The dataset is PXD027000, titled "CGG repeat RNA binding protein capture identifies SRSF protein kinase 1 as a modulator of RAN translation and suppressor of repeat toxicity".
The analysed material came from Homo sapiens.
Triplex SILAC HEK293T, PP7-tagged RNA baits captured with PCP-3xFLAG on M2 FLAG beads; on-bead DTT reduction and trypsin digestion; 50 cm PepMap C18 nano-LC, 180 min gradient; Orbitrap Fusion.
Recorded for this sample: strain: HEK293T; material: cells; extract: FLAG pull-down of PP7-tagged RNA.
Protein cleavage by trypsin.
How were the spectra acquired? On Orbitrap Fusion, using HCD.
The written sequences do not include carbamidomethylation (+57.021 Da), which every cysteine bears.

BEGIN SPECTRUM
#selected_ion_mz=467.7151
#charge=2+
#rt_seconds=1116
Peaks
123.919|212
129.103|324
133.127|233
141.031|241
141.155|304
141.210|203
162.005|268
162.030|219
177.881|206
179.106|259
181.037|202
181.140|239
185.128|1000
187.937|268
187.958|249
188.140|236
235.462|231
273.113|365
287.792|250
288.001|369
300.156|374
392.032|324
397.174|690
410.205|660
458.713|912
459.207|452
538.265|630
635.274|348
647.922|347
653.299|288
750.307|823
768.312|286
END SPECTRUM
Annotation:
185.128	y1 +R(+10)
300.156	y2 +D
538.265	y4 +HT
653.299	y5 +D
410.205	y6(2+) +R(+10)
397.174	b3 +DR(+10)D
635.274	b5 +HT
750.307	b6 +D
458.713	precursor-H2O(2+)
459.207	precursor-NH3(2+)
Top candidate: DR(+10)DHTDR(+10)
Confidence: near certain
Alternatives: -
Molecular formula: C22[13C]12H55N7[15N]8O15
Mass error: -1.2 ppm
Intensity explained: 51%
Bonds covered: 5 of 6
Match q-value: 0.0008
Species: Homo sapiens
Measured neutral mass: 933.416 Da